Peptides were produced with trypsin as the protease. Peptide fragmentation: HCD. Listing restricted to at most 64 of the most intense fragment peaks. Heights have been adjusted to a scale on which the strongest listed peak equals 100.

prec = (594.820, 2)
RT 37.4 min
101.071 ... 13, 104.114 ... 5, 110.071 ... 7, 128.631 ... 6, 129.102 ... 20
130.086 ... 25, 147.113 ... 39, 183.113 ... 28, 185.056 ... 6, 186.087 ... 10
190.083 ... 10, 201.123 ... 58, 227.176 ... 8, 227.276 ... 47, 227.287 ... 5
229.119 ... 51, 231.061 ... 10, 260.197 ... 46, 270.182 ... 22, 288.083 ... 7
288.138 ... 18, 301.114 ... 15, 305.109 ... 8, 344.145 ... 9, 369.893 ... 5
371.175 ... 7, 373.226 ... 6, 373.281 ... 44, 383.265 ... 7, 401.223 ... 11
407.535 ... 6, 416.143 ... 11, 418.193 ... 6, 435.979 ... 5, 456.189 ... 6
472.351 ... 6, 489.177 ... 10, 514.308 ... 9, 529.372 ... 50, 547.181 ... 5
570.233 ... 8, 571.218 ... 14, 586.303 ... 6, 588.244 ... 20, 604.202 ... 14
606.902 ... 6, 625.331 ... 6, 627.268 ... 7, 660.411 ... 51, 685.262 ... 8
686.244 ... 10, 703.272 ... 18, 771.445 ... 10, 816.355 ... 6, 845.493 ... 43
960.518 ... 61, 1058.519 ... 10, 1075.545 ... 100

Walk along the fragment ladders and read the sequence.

A precursor at m/z 594.820 with charge 2+ means a neutral mass of 1187.625 Da.

Beginning at water plus a proton (19.018), read the y ions from the C-terminus:
y1 147.113: +128.095 = K
y2 260.197: +113.084 = L/I
y3 373.281: +113.084 = L/I
y4 472.351: +99.070 = V
y5 529.372: +57.021 = G
y6 660.411: +131.039 = M
y8 845.493: +185.082 = tentatively A + N, or G + Q, order unknown
y9 960.518: +115.025 = D
y10 1075.545: +115.027 = D
From the last y ion up to MH+: 113.09 = L/I

The b ladder begins at 1.007 (a proton) and is read from the N-terminus:
b2 229.119: +228.112 = tentatively D + L/I, or E + V, or M + P, order unknown
b3 344.145: +115.026 = D
b(n) 816.355: +472.210 = residues not identified by this step
MH+ less water exceeds the last b ion by 354.27, corresponding to residues not identified by this step

These steps get as far as LDD<185.082>MGVLLK, leaving the gaps open. L is written for L/I.

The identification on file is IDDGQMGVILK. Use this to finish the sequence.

185.082 = GQ (calculated 185.080)
The peptide's calculated mass is 1187.622 Da.

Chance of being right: 0.99
Annotated peaks: {"1075.55": "y10", "960.52": "y9", "201.12": "a2", "660.41": "y6", "229.12": "b2", "529.37": "y5", "260.20": "y2", "373.28": "y3", "845.49": "y8", "147.11": "y1", "130.09": "y1-NH3", "270.18": "int GVI", "129.10": "y1-H2O", "288.14": "int MGV", "301.11": "int DGQ", "101.07": "imm. Q", "416.14": "int DDGQ", "401.22": "int MGVI", "1058.52": "y10-NH3", "231.06": "int DD", "771.45": "y7-NH3", "186.09": "int GQ", "344.15": "b3", "227.18": "int IL", "383.27": "int GVIL", "288.08": "int DDG", "816.36": "b8", "472.35": "y4", "586.30": "prec-NH3++"}